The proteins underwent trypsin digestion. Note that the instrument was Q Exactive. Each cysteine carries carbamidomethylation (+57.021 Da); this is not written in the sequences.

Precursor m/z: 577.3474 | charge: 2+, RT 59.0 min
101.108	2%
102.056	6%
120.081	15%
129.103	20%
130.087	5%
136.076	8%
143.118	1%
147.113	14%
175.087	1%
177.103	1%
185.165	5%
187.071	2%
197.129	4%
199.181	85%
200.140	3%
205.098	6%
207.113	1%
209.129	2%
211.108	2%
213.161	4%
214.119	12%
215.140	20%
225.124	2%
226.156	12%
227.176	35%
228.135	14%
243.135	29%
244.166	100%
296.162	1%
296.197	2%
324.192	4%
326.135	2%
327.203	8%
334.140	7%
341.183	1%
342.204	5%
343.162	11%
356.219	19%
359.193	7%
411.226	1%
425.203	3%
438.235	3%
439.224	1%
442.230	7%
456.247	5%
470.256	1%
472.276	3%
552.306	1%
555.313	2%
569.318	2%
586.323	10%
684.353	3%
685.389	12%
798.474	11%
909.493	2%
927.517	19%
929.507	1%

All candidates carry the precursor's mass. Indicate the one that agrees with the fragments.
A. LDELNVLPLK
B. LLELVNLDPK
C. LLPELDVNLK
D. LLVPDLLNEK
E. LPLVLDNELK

B
b and y ion matches: 2 for A, 10 for B, 3 for C, 3 for D and 2 for E.

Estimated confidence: 99%
Identified fragments: immonium K = 101.108, immonium E = 102.056, y1-H2O = 129.103, y1-NH3 = 130.087, y1 = 147.113, int. LV-CO = 185.165, a2 = 199.181, int. NL-CO = 200.140, int. LV = 213.161, int. VN = 214.119, int. LE-CO = 215.140, int. LE-H2O = 225.124, y2-H2O = 226.156, b2 = 227.176, int. NL = 228.135, int. LE = 243.135, y2 = 244.166, int. ELV-H2O = 324.192, int. LVN = 327.203, y3-H2O = 341.183, int. ELV = 342.204, int. NLD = 343.162, b3 = 356.219, y3 = 359.193, int. VNLD = 442.230, int. ELVN = 456.247, y4 = 472.276, y5 = 586.323, y6 = 685.389, y7 = 798.474, y8 = 927.517